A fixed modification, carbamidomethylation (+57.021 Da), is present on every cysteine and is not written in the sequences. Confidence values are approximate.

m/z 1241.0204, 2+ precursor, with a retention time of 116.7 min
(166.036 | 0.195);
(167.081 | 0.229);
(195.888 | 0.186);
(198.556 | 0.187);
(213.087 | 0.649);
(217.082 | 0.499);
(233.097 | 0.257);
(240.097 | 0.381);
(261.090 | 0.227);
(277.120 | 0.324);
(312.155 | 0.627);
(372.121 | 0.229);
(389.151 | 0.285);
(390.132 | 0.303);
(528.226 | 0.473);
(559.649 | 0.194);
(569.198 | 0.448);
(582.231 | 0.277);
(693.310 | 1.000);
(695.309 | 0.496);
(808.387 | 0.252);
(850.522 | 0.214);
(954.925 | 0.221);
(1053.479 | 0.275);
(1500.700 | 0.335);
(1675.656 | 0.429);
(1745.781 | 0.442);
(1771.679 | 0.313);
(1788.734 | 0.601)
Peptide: EMEQSMNMLNSNHELPDVSEF, probability 90%
PTMs: none | Molecular formula: C102H157N27O39S3 | Error: -1.3 ppm | Matched intensity: 59% | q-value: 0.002 | From protein: Endoplasmic reticulum membrane protein complex subunit 7 (EMC7, Q9NPA0) | Location: 193-213 | Organism: Homo sapiens | Termini: one end was not made by the enzyme | Residues whose order the peaks leave open: E1-M2, Q4-M6, N7-M8, L9-E14, P16-F21
Fragment annotation:
213.087 int. PD
217.082 int. SE
233.097 a2+
261.090 b2+
277.120 y2-H2O+
312.155 int. PDV
372.121 b3-H2O+
389.151 int. MEQ
390.132 b3+
693.310 y6+
1500.700 y13+
1675.656 b14+
1745.781 y15+
1788.734 b15+

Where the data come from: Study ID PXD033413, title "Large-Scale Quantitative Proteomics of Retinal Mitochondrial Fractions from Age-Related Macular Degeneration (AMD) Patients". The biological material was derived from Homo sapiens. Protease used: trypsin. Instrument of acquisition: Orbitrap Fusion Lumos.